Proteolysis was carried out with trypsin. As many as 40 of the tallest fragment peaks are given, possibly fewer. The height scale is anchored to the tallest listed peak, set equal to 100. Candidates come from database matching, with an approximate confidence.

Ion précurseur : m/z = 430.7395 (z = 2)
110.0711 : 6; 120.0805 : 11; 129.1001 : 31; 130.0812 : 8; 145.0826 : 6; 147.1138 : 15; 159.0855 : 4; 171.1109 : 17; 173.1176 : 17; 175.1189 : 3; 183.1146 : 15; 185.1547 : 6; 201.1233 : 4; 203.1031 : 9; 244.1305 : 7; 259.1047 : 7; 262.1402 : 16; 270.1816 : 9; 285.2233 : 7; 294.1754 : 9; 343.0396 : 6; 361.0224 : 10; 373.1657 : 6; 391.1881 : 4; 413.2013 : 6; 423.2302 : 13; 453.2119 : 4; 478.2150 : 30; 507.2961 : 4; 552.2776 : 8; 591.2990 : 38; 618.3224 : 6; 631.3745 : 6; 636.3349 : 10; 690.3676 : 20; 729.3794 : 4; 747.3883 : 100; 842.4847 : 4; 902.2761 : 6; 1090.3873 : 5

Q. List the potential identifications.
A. IGVLSEDK, probability 99%

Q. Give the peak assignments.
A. 747.3883 is y(7), 591.2990 is y(5), 478.2150 is y(4), 690.3676 is y(6), 171.1109 is b(2), 262.1402 is y(2), 147.1138 is y(1), 183.1146 is internal LS-18, 270.1816 is b(3), 244.1305 is y(2)-18, 201.1233 is internal LS, 729.3794 is y(7)-18

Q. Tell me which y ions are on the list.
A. y1, y2, y4, y5, y6 and y7.